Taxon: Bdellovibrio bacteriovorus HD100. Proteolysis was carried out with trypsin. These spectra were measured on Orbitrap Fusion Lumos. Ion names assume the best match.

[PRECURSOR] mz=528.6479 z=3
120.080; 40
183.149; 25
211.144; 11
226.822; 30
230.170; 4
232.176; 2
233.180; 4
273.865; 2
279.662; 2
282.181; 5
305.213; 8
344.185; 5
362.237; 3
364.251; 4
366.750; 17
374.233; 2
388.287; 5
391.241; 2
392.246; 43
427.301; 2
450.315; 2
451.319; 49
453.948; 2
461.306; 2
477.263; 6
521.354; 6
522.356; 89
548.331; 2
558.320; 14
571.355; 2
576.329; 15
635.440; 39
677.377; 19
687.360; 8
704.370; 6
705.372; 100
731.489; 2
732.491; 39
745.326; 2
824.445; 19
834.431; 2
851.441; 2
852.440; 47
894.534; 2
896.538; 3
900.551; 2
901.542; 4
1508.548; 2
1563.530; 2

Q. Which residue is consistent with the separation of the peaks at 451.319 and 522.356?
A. Gap 71.037: alanine (A), residue mass 71.037.

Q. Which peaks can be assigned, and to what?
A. imm(F) (120.080), internal PL-CO (183.149), internal PL (211.144), internal PLA (282.181), tag ion (305.213), a1 (364.251), y4²⁺ (366.750), b1 (392.246), y1 (451.319), a2 (461.306), y2 (522.356), b3-H2O (558.320), b3 (576.329), y3 (635.440), a4 (677.377), b4-H2O (687.360), b4 (705.372), y4 (732.491), a5 (824.445), b5-H2O (834.431), b5 (852.440)

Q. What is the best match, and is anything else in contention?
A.
1) [TMTpro]-SPSEFPLAK[TMTpro]	0.99

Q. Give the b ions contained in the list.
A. b1, b3, b4 and b5.